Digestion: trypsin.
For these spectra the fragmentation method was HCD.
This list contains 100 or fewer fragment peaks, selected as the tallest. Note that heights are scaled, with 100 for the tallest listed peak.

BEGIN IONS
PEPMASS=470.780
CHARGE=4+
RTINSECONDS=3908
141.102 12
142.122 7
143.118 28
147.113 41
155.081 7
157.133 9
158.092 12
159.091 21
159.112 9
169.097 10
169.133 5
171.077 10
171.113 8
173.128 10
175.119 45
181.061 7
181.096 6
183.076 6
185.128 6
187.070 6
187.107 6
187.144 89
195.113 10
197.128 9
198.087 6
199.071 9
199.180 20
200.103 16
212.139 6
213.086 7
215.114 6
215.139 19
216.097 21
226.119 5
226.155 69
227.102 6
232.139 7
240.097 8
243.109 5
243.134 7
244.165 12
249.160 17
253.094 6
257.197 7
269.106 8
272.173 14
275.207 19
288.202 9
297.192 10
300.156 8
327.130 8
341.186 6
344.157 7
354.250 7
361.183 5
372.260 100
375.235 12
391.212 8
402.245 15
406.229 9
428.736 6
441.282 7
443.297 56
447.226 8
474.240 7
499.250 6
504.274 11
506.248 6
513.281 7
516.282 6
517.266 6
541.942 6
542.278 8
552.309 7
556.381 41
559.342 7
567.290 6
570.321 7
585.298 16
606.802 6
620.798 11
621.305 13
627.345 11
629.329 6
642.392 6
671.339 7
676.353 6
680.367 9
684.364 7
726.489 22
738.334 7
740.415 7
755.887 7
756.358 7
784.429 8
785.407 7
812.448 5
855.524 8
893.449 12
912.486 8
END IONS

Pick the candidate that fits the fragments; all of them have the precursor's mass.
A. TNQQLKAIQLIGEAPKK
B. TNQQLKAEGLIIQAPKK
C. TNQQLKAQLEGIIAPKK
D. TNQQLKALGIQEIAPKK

The answer is C, TNQQLKAQLEGIIAPKK.

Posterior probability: 99%
Labelled peaks: 147.113 [y1]; 198.087 [b2-H2O]; 199.071 [b2-NH3]; 216.097 [b2]; 257.197 [y2-H2O]; 275.207 [y2]; 297.192 [internal APK]; 300.156 [internal LEG]; 327.130 [b3-NH3]; 344.157 [b3]; 354.250 [y3-H2O]; 372.260 [y3]; 441.282 [internal QLKA]; 443.297 [y4]; 556.381 [y5]; 567.290 [b5-H2O]; 585.298 [b5]; 726.489 [y7]; 784.429 [b7]; 855.524 [y8]; 912.486 [b8]